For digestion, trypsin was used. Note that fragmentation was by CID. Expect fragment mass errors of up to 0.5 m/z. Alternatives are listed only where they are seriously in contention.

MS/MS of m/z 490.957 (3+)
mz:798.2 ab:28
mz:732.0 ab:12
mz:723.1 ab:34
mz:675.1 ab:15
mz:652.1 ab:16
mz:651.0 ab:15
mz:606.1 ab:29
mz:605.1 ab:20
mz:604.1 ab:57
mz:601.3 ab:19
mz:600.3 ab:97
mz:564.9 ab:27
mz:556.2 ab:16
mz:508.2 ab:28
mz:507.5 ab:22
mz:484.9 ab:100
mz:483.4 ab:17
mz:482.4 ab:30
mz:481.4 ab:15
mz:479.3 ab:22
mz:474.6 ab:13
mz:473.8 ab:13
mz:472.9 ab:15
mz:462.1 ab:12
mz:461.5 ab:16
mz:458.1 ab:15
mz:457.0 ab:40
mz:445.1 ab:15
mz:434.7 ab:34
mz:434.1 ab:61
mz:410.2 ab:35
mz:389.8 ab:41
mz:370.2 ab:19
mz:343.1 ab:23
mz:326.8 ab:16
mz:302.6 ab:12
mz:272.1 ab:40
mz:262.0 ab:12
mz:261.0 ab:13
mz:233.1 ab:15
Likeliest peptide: RLVVIASGAFNAPR
Certainty: secure
Modified residues: none | Molecular formula: C66H111N21O17 | Cleavages seen: 7 of 13 | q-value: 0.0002 | Order not shown by the fragments: R1-A6, P13-R14
Annotated peaks:
- y2, 272.1
- y5 2+, 302.6
- b6 2+, 326.8
- y3, 343.1
- b7 2+, 370.2
- b8-H2O 2+, 389.8
- y8 2+, 410.2
- b9 2+, 434.1
- y4, 457.0
- y4 iso1, 458.1
- precursor-H2O 3+, 484.9
- b10 2+, 507.5
- b11 2+, 564.9
- b12 2+, 600.3
- y5, 604.1
- y5 iso1, 605.1
- b6, 652.1
- y6, 675.1
- y7, 732.0